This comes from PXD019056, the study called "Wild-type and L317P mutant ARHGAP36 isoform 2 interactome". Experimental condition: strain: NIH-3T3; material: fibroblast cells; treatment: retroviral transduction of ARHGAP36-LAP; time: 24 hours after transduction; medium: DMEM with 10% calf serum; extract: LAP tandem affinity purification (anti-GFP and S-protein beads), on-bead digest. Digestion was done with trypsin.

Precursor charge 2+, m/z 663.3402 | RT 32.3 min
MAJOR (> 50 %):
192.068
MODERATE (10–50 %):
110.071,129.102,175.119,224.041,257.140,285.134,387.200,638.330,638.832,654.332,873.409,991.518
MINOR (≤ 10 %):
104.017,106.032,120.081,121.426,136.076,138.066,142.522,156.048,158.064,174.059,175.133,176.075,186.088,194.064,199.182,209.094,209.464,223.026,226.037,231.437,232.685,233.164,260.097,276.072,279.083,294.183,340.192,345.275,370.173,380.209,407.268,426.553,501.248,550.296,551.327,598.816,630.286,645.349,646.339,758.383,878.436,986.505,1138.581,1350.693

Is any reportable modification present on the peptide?
No, there is none to report.

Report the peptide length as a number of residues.
Its length is 10 residues.

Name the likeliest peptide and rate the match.
EPLIDKEYYR, 99%

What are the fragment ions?
immonium Y at 136.076, y1 at 175.119, b2-H2O at 209.094, b3 at 340.192, y3 at 501.248, y8++ at 550.296, y9++ at 598.816, y4 at 630.286, parent-H2O++ at 654.332, y5 at 758.383, y6 at 873.409, y7 at 986.505

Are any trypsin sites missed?
Cleavage did not occur after K6; the total is 1.